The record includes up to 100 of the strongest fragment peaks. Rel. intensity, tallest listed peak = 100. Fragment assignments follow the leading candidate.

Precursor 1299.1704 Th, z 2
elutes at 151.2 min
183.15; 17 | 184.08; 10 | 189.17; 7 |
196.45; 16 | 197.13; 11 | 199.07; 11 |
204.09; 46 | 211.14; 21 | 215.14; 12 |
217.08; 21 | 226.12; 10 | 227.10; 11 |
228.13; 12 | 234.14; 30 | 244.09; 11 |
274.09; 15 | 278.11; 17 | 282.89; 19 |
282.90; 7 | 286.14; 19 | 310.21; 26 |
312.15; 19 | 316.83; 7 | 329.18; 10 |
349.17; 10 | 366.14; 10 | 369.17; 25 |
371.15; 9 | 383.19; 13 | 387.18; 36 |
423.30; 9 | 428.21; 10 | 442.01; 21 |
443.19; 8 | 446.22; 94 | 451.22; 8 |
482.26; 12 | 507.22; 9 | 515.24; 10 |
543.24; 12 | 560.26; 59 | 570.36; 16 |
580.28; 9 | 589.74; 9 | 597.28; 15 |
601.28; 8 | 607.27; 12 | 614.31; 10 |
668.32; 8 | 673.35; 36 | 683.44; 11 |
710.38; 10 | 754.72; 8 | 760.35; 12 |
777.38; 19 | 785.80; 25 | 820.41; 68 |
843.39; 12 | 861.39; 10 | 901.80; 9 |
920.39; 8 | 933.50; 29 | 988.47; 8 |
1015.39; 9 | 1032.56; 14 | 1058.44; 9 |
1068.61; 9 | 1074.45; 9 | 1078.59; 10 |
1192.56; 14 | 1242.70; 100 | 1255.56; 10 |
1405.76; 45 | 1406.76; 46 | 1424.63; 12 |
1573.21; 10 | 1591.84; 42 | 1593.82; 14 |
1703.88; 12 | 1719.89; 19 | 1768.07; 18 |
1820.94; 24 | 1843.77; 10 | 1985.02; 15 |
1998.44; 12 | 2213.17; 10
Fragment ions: y(2) = 234.14, y(3) = 349.17, y(4) = 446.22, y(5) = 560.26, y(6) = 673.35, y(7) = 820.41, y(8) = 933.50, y(9) = 1032.56, y(11) = 1242.70, y(12) = 1405.76, y(13) = 1591.84, y(14) = 1719.89, y(15) = 1820.94, b(3) = 286.14, b(4) = 387.18, b(6) = 614.31, b(7) = 777.38, b(10) = 1192.56, y(4)-H2O = 428.21, y(5)-NH3 = 543.24, b(4)-H2O = 369.17, b(5)-H2O = 482.26, b(6)-NH3 = 597.28, b(7)-NH3 = 760.35, b(8)-NH3 = 861.39, b(9)-H2O = 988.47, internal PI-CO = 183.15, internal TL-H2O = 197.13, internal DT-H2O = 199.07, internal PI = 211.14, internal TL = 215.14, internal DT = 217.08, internal LN = 228.13, internal NY = 278.11, internal PIV = 310.21, internal TLN = 329.18, internal PIVI = 423.30, internal NYTQ = 507.22, internal PIVIF = 570.36, internal PIVIFL = 683.44, y(12) iso1 = 1406.76
Match: AVDTLNYTQWYPIVIFLNPDSK (very strong)
Mods: none
Theoretical neutral mass: 2596.3213 Da
Error: +1.9 ppm
Bond coverage: 16 of 21
Measured neutral mass: 2596.326 Da
Residues the ladder does not order: A1-D3, L5-N6, P12-I13, S21-K22

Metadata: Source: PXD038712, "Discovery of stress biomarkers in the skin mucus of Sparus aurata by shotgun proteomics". Taxon: Sparus aurata. The sample: material: skin mucus; treatment: hypoxia. The digest was prepared with trypsin. Measured on Q Exactive.